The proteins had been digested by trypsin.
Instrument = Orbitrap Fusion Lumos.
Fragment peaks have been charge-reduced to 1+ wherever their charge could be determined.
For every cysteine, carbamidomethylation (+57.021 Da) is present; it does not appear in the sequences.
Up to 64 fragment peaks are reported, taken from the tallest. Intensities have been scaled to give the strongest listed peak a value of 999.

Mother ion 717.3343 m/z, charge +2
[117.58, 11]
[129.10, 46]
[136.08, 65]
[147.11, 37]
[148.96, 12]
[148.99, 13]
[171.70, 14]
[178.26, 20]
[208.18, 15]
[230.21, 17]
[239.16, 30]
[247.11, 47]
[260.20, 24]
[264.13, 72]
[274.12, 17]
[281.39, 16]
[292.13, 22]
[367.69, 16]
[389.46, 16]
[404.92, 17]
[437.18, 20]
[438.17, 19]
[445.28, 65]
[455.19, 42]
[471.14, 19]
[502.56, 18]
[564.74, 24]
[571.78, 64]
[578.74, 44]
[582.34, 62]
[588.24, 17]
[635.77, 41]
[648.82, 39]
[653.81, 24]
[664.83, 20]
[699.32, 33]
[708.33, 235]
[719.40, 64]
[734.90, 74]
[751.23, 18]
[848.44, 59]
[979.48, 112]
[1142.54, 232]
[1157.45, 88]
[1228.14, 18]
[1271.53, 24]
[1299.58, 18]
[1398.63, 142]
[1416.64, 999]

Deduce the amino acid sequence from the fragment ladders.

The precursor m/z of 717.3343 at charge 2+ translates to a neutral mass of 1432.654 Da.

y-ion ladder, read starting at the C-terminus, from H2O plus a proton (19.018):
y1 147.11: +128.09 = K
y2 260.20: +113.09 = L/I
y4 445.28: +185.08 = possibly A + N, or G + Q (order not shown)
y5 582.34: +137.06 = H
y6 719.40: +137.06 = H
y7 848.44: +129.04 = E
y8 979.48: +131.04 = M
y9 1142.54: +163.06 = Y
The whole peptide (MH+) lies 291.12 above the last y ion, matching possibly Q + Y (order not shown)

The b series goes from the N-terminus, and its starting value is a proton (1.007):
b2 292.13: +291.12 = possibly Q + Y (order not shown)
b3 455.19: +163.06 = Y

So far the sequence reads [gap 291.12]YMEHH[gap 185.08]LK, with masses in place of the unread parts. Any L could be I.

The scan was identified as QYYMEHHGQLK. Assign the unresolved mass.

291.12 = QY (calculated 291.122)
185.08 = GQ (calculated 185.080)
Its calculated mass is 1432.656 Da, and the precursor gives 1432.654.

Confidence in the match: 0.99
Annotation:
129.10 y1-H2O
136.08 imm(Y)
147.11 y1
260.20 y2
264.13 a2
274.12 b2-H2O
292.13 b2
437.18 b3-H2O
438.17 b3-NH3
445.28 y4
455.19 b3
571.78 y9++
578.74 b9-H2O++
582.34 y5
635.77 b10-NH3++
708.33 precursor-H2O++
719.40 y6
848.44 y7
979.48 y8
1142.54 y9
1157.45 b9-NH3